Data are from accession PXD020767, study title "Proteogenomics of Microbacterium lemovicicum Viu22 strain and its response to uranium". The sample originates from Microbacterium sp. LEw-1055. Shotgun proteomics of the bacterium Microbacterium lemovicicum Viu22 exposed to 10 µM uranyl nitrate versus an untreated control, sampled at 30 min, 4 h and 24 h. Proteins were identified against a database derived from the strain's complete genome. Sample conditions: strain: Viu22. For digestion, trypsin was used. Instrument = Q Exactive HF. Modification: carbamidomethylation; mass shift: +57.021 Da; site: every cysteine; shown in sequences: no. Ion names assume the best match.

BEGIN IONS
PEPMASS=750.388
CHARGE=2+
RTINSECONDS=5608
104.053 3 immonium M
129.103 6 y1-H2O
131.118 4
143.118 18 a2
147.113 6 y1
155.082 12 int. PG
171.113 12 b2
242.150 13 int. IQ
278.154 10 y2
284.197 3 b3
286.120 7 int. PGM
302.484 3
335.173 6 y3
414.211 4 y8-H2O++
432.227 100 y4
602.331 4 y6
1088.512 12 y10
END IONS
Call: GLIQGWQDGIPGMK
Conf.: firm
Modifications: none | Molecular formula: C67H106N18O19S | Theoretical neutral mass: 1498.7602 Da | Backbone bonds with an ion: 8 of 13 | Precursor neutral mass: 1498.761 Da | Order not shown by the fragments: G1-L2, G5-D8, G9-I10